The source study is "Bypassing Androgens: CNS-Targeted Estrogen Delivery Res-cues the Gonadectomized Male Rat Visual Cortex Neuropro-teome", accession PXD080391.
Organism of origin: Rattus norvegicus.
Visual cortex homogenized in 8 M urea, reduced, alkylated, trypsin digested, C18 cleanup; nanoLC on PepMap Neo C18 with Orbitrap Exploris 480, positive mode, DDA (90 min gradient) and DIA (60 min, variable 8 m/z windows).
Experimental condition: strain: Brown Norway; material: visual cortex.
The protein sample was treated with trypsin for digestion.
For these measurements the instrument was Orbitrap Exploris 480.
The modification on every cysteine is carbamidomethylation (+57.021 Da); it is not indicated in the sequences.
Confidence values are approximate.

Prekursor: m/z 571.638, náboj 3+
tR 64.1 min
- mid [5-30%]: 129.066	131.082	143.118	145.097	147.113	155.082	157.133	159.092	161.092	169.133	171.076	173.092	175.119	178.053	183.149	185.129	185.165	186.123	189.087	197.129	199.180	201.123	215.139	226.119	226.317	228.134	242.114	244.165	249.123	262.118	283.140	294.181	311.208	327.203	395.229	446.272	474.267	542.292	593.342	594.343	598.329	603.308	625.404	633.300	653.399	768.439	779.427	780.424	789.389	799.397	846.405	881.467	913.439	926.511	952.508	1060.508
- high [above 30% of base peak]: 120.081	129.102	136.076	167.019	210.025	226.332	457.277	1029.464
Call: KTLNPVFNEQFTFK
Estimated confidence: almost certain
Modified residues: none
Molecular formula: C81H121N19O22
Calculated mass: 1711.8934 Da
Share of listed intensity explained: 32%
Backbone bonds with an ion: 8 of 13
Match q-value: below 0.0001
Assignments: 120.081 -> immonium F | 129.102 -> y1-H2O+ | 147.113 -> y1+ | 294.181 -> y2+ | 327.203 -> b6++ | 395.229 -> y3+ | 457.277 -> b4+ | 542.292 -> y4+ | 625.404 -> a6+ | 653.399 -> b6+ | 799.397 -> y6+ | 913.439 -> y7+ | 1060.508 -> y8+